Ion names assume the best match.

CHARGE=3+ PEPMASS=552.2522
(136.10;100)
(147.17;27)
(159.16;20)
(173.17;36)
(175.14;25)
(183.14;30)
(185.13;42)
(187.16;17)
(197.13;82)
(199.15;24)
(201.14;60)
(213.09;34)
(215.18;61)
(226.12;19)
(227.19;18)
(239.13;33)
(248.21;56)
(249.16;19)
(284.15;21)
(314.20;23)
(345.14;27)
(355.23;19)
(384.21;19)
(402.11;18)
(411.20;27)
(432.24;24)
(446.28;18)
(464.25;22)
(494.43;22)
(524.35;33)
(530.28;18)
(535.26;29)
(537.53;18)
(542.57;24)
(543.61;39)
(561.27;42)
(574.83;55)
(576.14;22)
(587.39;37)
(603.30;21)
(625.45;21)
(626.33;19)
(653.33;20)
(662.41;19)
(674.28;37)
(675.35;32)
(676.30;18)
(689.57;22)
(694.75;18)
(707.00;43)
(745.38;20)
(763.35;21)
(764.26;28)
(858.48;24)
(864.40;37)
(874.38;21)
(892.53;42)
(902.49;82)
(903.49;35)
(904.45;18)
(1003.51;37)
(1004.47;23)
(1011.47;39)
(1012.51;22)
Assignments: 147.17 -> y_1+ +K; 248.21 -> y_2+ +T; 464.25 -> y_4+ +TD; 535.26 -> y_5+ +A; 864.40 -> y_7+ +TC(+125.05); 1011.47 -> y_8+ +F; 574.83 -> y_9++ +H; 625.45 -> y_10++ +T; 707.00 -> y_11++ +Y; 892.53 -> b_7+; 446.28 -> y_4-H2O+; 745.38 -> y_6-H2O+; 587.39 -> b_9-H2O++; 215.18 -> a_2+; 763.35 -> y_6+ or y_12++; 136.10 -> imm Y; 1012.51 -> y_8+ M+1
Top hit: EIYTHFTC(+125.05)ATDTK - secure
Explained intensity: 33%; Bonds covered: 10 of 12; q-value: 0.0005; Stretches of unproven order: E1-I2, T10-D11

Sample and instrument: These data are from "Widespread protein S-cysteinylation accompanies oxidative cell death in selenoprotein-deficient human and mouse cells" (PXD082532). Organisms in this study: Homo sapiens and Mus musculus. Sample conditions: extract: in-gel tryptic digest. Digested with trypsin. Fragmentation by HCD; spectra measured on Orbitrap Fusion Lumos. The fragment scans are low resolution (about ±0.5 m/z).